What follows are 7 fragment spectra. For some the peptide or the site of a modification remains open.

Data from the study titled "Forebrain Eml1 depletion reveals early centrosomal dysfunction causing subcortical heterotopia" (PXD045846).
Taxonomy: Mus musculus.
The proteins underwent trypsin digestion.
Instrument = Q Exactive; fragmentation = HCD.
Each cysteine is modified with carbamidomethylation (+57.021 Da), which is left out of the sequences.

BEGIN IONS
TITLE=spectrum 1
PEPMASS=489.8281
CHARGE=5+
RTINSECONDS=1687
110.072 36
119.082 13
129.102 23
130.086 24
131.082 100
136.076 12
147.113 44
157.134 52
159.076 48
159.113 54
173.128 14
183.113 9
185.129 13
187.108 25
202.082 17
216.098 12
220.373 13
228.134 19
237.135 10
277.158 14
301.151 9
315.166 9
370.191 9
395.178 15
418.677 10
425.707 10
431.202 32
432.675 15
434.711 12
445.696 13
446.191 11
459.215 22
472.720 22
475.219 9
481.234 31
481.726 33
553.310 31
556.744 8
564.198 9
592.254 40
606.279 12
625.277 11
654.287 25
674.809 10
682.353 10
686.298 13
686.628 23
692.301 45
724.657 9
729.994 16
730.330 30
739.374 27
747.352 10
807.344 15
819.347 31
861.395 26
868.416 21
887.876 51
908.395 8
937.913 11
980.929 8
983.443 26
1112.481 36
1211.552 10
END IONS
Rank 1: VSALNSVHCEHVEDEGESRYK
Assignment confidence: secure
Not ruled out: none close
Ion assignments: 131.082 [int SA-CO]; 159.113 [a2]; 157.134 [int AL-CO]; 887.876 [y14 2+]; 159.076 [int SA]; 692.301 [y17 3+]; 147.113 [y1]; 592.254 [y14 3+]; 1112.481 [y9]; 110.072 [imm. H]; 553.310 [y4]; 819.347 [y13 2+]; 730.330 [y12-H2O 2+]; 739.374 [y6]; 983.443 [y8]; 654.287 [y16 3+]; 187.108 [b2]; 130.086 [y1-NH3]; 129.102 [y1-H2O]; 868.416 [y7]; 228.134 [int LN]; 202.082 [int NS]; 729.994 [y18 3+]; 277.158 [y4 2+]; 185.129 [int AL]; 606.279 [y10 2+]; 434.711 [y7 2+]; 136.076 [imm. Y]; 625.277 [y15 3+]; 674.809 [y11 2+]; 682.353 [y5]; 425.707 [y7-H2O 2+]; 237.135 [int VH]; 1211.552 [y10]; 370.191 [y6 2+]; 315.166 [int LNS]; 564.198 [int HCEH]; 301.151 [int NSV]; 980.929 [y16 2+]; 556.744 [y9 2+]

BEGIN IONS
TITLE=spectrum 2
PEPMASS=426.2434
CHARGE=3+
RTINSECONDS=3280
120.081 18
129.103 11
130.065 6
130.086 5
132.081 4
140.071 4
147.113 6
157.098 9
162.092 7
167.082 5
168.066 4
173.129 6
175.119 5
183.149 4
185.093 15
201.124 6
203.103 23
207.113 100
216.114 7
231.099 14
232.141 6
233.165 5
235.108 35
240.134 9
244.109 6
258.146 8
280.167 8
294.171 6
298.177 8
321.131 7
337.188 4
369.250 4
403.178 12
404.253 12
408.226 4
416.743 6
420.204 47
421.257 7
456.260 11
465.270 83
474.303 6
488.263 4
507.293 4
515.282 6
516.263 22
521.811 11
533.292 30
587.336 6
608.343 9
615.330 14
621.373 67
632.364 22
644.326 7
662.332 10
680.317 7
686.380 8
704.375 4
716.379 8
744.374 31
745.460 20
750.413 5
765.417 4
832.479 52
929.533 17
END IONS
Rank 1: SFIPSLVEKEK
Assignment confidence: secure
Not ruled out: none close
Ion assignments: 207.113 [a2]; 465.270 [y8 2+]; 832.479 [y7]; 235.108 [b2]; 533.292 [y4]; 516.263 [y4-NH3]; 632.364 [y5]; 120.081 [imm. F]; 929.533 [y8]; 185.093 [int PS]; 404.253 [y3]; 129.103 [y1-H2O]; 521.811 [y9 2+]; 456.260 [y8-H2O 2+]; 157.098 [int PS-CO]; 298.177 [int IPS]; 280.167 [int IPS-H2O]; 258.146 [y2-H2O]; 201.124 [int SL]; 515.282 [y4-H2O]; 147.113 [y1]; 173.129 [int SL-CO]; 416.743 [y7 2+]; 167.082 [int PS-H2O]; 130.086 [y1-NH3]; 408.226 [y7-NH3 2+]

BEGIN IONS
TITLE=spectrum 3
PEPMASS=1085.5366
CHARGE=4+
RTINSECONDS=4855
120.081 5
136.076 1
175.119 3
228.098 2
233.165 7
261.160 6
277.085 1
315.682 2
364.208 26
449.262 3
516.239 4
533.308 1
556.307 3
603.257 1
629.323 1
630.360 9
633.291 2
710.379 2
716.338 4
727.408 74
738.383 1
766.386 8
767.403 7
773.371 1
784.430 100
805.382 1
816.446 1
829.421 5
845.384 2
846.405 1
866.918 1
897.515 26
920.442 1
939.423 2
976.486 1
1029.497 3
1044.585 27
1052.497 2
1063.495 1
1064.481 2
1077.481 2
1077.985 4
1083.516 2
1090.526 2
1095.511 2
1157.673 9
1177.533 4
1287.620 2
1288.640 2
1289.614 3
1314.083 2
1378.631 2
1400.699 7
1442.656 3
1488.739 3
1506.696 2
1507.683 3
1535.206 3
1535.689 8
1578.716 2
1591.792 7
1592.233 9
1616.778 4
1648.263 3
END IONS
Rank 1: SSAAQAIHPGYGFLSENM(+15.99)EFAELCKQEGIIFIGPPSSAIR
Assignment confidence: secure
Not ruled out: none close
Ion assignments: 784.430 [y8]; 727.408 [y7]; 1044.585 [y10]; 364.208 [y7 2+]; 897.515 [y9]; 630.360 [y6]; 1157.673 [y11]; 766.386 [b8]; 1400.699 [b14]; 1591.792 [y28-NH3 2+]; 233.165 [int FL-CO]; 767.403 [y8-NH3]; 261.160 [int FL]; 120.081 [imm. F]; 1616.778 [b16]; 1077.985 [b20 2+ isotope]; 516.239 [b6]; 1177.533 [b22 2+]; 175.119 [y1]; 449.262 [y9 2+]; 1535.206 [b28 2+]; 1648.263 [b30 2+]; 1083.516 [b11]; 1287.620 [b13]; 315.682 [y6 2+]; 228.098 [b3-H2O]; 710.379 [y7-NH3]; 1077.481 [b20 2+]; 1506.696 [b27 2+]; 1314.083 [b24 2+]; 939.423 [b18 2+]; 920.442 [b10]; 629.323 [b7]; 277.085 [int M(+15.99)E]; 136.076 [imm. Y]; 846.405 [b9-NH3]; 533.308 [y5]

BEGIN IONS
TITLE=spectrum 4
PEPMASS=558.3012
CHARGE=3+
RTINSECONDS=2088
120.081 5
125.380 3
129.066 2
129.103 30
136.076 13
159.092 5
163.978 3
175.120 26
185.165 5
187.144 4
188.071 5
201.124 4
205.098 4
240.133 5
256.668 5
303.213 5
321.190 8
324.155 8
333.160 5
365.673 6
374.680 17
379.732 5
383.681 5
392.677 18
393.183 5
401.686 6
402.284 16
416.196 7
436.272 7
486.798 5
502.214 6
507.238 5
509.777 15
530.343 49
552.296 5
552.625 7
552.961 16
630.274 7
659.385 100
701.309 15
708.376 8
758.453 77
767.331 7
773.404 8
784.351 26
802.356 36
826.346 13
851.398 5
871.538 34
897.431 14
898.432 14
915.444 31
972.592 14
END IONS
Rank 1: KEEDQATLVEQVKR
Assignment confidence: secure
Not ruled out: none close
Ion assignments: 659.385 [y5]; 758.453 [y6]; 530.343 [y4]; 802.356 [b7]; 871.538 [y7]; 915.444 [b8]; 784.351 [b7-H2O]; 175.120 [y1]; 392.677 [b7-H2O 2+]; 402.284 [y3]; 701.309 [b6]; 972.592 [y8]; 898.432 [b8-NH3]; 897.431 [b8-H2O]; 321.190 [y5-H2O 2+]; 708.376 [y12 2+]; 552.625 [p-NH3 3+]; 630.274 [b5]; 436.272 [y7 2+]; 502.214 [b4]; 401.686 [b7 2+]; 379.732 [y6 2+]; 303.213 [y2]; 552.296 [p-H2O 3+]; 486.798 [y8 2+]; 240.133 [b2-H2O]

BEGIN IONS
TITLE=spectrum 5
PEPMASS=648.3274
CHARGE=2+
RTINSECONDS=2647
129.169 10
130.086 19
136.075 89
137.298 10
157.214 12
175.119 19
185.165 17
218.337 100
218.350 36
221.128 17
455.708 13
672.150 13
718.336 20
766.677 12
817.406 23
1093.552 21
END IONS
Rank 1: TTYLVLDEADR
Assignment confidence: probable
Not ruled out: none close
Ion assignments: 136.075 [imm. Y]; 817.406 [y7]; 1093.552 [y9]; 718.336 [y6]; 175.119 [y1]

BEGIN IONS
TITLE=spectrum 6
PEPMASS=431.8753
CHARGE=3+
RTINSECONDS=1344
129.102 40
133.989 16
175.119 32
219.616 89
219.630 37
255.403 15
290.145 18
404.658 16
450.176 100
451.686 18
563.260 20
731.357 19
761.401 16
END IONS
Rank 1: LKTEGSDLCDR
Assignment confidence: probable
Not ruled out: none close
Ion assignments: 450.176 [y3]; 175.119 [y1]; 563.260 [y4]; 731.357 [b7]; 290.145 [y2]

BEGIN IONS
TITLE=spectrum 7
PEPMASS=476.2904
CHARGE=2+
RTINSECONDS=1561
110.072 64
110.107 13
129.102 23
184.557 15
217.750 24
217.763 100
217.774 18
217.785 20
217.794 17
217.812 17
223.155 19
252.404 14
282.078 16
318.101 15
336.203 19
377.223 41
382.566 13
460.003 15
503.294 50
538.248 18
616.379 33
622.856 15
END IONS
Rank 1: VVHIIQSR
Assignment confidence: favoured
Not ruled out: none close
Ion assignments: 110.072 [imm. H]; 503.294 [y4]; 377.223 [y6 2+]; 616.379 [y5]; 336.203 [b3]